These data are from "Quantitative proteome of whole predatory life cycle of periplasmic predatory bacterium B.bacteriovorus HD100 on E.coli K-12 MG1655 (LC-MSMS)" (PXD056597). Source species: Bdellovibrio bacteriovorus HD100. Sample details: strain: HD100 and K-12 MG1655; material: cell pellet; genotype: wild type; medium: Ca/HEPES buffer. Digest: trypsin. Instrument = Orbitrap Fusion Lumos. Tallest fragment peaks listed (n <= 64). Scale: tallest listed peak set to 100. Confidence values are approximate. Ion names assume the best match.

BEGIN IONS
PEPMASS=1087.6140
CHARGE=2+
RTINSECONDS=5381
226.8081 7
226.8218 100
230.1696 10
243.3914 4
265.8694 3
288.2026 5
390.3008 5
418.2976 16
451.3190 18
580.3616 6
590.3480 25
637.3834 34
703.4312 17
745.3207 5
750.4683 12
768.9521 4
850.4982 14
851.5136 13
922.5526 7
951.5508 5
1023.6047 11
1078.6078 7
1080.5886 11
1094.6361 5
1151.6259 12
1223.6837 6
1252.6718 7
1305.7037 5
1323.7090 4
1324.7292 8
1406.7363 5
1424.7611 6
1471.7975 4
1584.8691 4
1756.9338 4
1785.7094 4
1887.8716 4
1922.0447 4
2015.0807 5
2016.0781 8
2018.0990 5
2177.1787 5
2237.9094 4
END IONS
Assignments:
* 451.3190 = y1 +K[+304.2071]
* 580.3616 = y2 +E
* 637.3834 = y3 +G
* 750.4683 = y4 +I
* 851.5136 = y5 +T
* 922.5526 = y6 +A
* 1023.6047 = y7 +T
* 1094.6361 = y8 +A
* 1223.6837 = y9 +E
* 1324.7292 = y10 +T
* 1471.7975 = y11 +F
* 1584.8691 = y12 +L
* 1756.9338 = y14 +GD
* 418.2976 = b1 +[+304.2071]-L
* 590.3480 = b3 +GD
* 703.4312 = b4 +L
* 850.4982 = b5 +F
* 951.5508 = b6 +T
* 1080.5886 = b7 +E
* 1151.6259 = b8 +A
* 1252.6718 = b9 +T
* 1323.7090 = b10 +A
* 1424.7611 = b11 +T
* 1305.7037 = b10-H2O
* 1406.7363 = b11-H2O
* 390.3008 = a1
* 1078.6078 = parent-H2O^2
Hits:
* [+304.2071]-LGDLFTEATATIGEK[+304.2071] [near certain]
Molecular formula: C85[13C]14H162N18[15N]4O31 | Share of listed intensity explained: 60% | Bond coverage: 13 of 14 | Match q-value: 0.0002 | Protein match: Elongation factor Ts (tsf, P61331) | Organism: Bdellovibrio bacteriovorus | Measured neutral mass: 2173.213 Da